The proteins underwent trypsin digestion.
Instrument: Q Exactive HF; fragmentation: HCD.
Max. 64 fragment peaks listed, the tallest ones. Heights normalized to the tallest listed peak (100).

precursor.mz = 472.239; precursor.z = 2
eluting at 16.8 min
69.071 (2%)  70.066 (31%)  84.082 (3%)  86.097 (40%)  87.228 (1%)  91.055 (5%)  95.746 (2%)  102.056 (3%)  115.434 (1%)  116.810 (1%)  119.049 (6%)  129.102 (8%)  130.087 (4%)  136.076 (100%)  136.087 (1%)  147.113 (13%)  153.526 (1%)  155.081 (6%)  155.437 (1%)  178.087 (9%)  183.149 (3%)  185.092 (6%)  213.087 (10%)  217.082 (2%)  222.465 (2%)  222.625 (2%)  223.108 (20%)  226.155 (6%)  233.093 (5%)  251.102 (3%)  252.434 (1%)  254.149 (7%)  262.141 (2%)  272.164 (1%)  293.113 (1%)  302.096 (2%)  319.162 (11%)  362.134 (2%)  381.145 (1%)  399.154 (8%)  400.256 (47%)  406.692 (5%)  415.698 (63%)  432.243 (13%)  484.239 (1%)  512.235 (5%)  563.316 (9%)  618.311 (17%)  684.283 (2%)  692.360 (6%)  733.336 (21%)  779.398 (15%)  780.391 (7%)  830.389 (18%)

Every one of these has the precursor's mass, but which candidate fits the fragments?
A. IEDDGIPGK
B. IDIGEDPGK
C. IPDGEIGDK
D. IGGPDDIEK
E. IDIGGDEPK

C, IPDGEIGDK.

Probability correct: 0.90
Identified fragments:
* 70.07 = imm. P
* 84.08 = imm. K-NH3
* 86.10 = imm. L/I
* 102.06 = imm. E
* 129.10 = y1-H2O
* 130.09 = y1-NH3
* 147.11 = y1
* 183.15 = a2
* 185.09 = PD-CO internal
* 213.09 = PD internal
* 262.14 = y2
* 302.10 = DGE internal
* 319.16 = y3
* 399.15 = PDGE internal
* 406.69 = y8-H2O²⁺
* 415.70 = y8²⁺
* 432.24 = y4
* 484.24 = a5
* 512.24 = b5
* 618.31 = y6
* 733.34 = y7
* 830.39 = y8